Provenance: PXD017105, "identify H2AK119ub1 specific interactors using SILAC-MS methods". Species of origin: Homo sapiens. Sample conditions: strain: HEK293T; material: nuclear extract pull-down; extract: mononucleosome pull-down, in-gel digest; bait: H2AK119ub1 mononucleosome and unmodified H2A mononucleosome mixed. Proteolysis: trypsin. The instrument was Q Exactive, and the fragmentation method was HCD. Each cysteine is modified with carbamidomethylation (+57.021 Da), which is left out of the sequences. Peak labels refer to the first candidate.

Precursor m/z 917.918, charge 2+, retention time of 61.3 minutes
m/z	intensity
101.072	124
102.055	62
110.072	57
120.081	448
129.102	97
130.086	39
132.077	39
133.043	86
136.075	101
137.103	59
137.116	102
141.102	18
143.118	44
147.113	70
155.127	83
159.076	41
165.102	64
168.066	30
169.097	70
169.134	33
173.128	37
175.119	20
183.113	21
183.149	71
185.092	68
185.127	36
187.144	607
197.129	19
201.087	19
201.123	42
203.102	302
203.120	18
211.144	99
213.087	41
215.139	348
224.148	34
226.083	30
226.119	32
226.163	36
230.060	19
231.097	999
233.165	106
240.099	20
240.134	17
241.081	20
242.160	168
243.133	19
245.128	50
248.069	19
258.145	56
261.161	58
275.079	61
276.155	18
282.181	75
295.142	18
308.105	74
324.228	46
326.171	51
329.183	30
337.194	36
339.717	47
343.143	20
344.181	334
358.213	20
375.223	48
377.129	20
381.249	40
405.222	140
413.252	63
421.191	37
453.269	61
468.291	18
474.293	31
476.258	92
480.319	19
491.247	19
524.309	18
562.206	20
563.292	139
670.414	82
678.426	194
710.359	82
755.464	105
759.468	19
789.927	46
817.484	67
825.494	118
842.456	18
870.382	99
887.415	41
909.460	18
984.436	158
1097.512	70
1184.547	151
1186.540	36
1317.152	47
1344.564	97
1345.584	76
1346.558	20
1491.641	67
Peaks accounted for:
- 155.127: y1+ +K[+8.0142]
- 242.160: y2+ +S
- 405.222: y3+ +Y
- 476.258: y4+ +A
- 563.292: y5+ +S
- 710.359: y6+ +F
- 870.382: y7+ +C
- 984.436: y8+ +N
- 1097.512: y9+ +I
- 1184.547: y10+ +S
- 1344.564: y11+ +C
- 1491.641: y12+ +F
- 231.097: b2+ +TE
- 344.181: b3+ +L
- 491.247: b4+ +F
- 137.116: y1-H2O+
- 224.148: y2-H2O+
- 213.087: b2-H2O+
- 326.171: b3-H2O+
- 203.102: a2+
- 159.076: internal-SA
- 173.128: internal-SI-CO
- 183.113: internal-SI-H2O
- 201.123: internal-SI
- 215.139: internal-EL-CO
- 230.060: internal-CS-H2O
- 233.165: internal-LF-CO
- 243.133: internal-EL
- 248.069: internal-CS
- 261.161: internal-LF
- 275.079: internal-NC
- 308.105: internal-FC
- 421.191: internal-LFC
- 102.055: E immonium
- 120.081: F immonium
- 133.043: C(cam) immonium
- 136.075: Y immonium
Interpretation: TELFCSINCFSAYSK[+8.0142] - firm, 99%
Calculated mass: 1833.8157 Da | Species: Homo sapiens